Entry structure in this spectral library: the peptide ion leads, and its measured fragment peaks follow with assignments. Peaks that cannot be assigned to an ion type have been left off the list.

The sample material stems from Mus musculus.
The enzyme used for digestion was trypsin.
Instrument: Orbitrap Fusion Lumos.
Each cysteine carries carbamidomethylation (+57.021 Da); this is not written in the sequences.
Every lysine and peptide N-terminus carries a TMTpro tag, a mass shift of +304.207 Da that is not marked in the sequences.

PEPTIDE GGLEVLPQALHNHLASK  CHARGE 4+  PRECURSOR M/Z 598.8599
101.072 = 60 [imm Q]
102.055 = 135 [imm E]
110.072 = 254 [imm H]
198.125 = 42 [int PQ-CO]
226.120 = 80 [int PQ]
252.110 = 44 [int HN]
297.156 = 126 [int PQA]
305.217 = 68 [tag ion]
410.245 = 51 [int LPQA]
419.260 = 133 [b2]
451.322 = 135 [y1]
504.348 = 55 [a3]
532.345 = 229 [b3]
538.353 = 141 [y2]
555.825 = 42 [y7++]
609.394 = 281 [y3]
633.394 = 87 [a4]
661.386 = 1000 [b4]
703.406 = 67 [y10-NH3++]
722.478 = 107 [y4]
732.463 = 78 [a5]
760.452 = 519 [b5]
859.534 = 82 [y5]
873.534 = 55 [b6]
973.581 = 55 [y6]
ID confidence: 0.99

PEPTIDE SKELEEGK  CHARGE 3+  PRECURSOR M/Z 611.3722
305.216 = 1000 [tag ion]
392.247 = 459 [b1]
451.320 = 653 [y1]
477.302 = 674 [b3++]
508.344 = 805 [y2]
637.390 = 530 [y3]
766.430 = 656 [y4]
879.515 = 300 [y5]
ID confidence: 0.99

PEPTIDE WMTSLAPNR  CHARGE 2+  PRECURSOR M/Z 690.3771
112.087 = 247 [imm R-NH3]
158.094 = 195 [y1-NH3]
175.120 = 1000 [y1]
229.129 = 230 [y4++]
272.138 = 523 [y2-NH3]
305.217 = 344 [tag ion]
369.190 = 945 [y3-NH3]
386.218 = 584 [y3]
440.227 = 312 [y4-NH3]
457.256 = 442 [y4]
463.300 = 308 [a1]
491.298 = 309 [b1]
570.335 = 184 [y5]
622.341 = 212 [b2]
657.380 = 233 [y6]
723.387 = 218 [b3]
758.426 = 266 [y7]
792.420 = 234 [b4-H2O]
810.421 = 565 [b4]
889.471 = 728 [y8]
923.501 = 308 [b5]
994.539 = 321 [b6]
1205.623 = 336 [b8]
ID confidence: 0.99

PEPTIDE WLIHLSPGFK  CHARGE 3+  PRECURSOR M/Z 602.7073
110.072 = 1000 [imm H]
120.081 = 89 [imm F]
155.082 = 44 [int PG]
159.093 = 34 [imm W]
223.156 = 40 [int IH-CO]
251.152 = 70 [int IH]
305.216 = 86 [tag ion]
427.769 = 37 [b4++]
451.322 = 211 [y1]
463.301 = 46 [a1]
491.297 = 172 [b1]
576.381 = 36 [a2]
598.390 = 38 [y2]
604.380 = 453 [b2]
655.412 = 98 [y3]
689.473 = 61 [a3]
717.465 = 445 [b3]
752.467 = 160 [y4]
839.497 = 46 [y5]
840.505 = 48 [y5 isotope]
ID confidence: 0.99